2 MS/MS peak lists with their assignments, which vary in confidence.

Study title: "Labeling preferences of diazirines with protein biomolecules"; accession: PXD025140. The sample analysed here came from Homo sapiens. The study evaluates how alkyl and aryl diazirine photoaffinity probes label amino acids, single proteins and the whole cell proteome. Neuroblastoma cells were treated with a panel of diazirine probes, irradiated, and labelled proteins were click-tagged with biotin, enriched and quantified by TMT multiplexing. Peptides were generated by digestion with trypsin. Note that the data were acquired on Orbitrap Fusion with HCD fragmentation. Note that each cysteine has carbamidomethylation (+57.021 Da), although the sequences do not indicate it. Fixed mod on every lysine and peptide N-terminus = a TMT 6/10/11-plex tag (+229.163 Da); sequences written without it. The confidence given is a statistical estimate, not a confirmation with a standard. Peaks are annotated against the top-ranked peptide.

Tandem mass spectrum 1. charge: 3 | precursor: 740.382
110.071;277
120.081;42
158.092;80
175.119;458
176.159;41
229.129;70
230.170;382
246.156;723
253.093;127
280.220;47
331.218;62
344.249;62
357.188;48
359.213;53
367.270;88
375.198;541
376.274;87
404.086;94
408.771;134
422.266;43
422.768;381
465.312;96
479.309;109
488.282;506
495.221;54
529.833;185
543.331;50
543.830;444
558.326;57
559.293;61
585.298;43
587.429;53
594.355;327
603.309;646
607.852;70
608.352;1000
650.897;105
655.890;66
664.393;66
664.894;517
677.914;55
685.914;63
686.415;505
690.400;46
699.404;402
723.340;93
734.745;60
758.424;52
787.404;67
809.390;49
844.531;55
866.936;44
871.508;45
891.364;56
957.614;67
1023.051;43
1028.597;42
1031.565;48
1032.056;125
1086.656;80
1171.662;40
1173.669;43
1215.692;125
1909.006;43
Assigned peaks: y1 +R 175.119, y2 +R 331.218, y5 +NAS 603.309, y1-NH3 158.092, y5-H2O 585.298, intact tag 230.170
Peptide call: QLEEAEEEAQRANASRR isolated at M+3
Assignment confidence: 0.60

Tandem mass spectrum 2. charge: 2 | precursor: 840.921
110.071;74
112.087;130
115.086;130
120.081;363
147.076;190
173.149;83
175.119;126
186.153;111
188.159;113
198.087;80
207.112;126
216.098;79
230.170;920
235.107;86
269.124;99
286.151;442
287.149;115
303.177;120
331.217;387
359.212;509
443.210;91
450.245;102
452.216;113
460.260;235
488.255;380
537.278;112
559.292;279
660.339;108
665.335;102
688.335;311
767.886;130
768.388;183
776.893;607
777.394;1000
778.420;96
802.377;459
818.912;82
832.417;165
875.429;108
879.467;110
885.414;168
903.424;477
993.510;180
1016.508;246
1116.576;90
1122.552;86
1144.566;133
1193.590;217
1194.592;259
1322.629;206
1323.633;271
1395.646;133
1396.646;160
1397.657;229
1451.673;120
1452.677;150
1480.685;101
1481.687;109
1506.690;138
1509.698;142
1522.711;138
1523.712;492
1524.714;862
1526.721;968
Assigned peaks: y1 +Q 147.076, y2 +R 303.177, y3 +F 450.245, y4 +S 537.278, y5 +Q 665.335, y6 +L 778.420, y7 +T 879.467, y8 +N 993.510, y9 +E 1122.552, y10 +A 1193.590, y11 +E 1322.629, b1 +E 359.212, b2 +E 488.255, b3 +A 559.292, b4 +E 688.335, b5 +N 802.377, b6 +T 903.424, b7 +L 1016.508, b8 +Q 1144.566, b11++ +SFR 767.886, y2-NH3 286.151, b6-H2O 885.414, a1 331.217, a2 460.260, a4 660.339, a6 875.429, a8 1116.576, parent-NH3++ 832.417, int NT-H2O 198.087, int SF-CO 207.112, int NT 216.098, int SF 235.107, immonium R-NH3 112.087, immonium F 120.081, intact tag 230.170, y2-NH3 13C 287.149, b11++ 13C 768.388, y10 13C 1194.592, y11 13C 1323.633
Peptide call: EEAENTLQSFRQ
Assignment confidence: 0.99
Share of listed intensity explained: 58%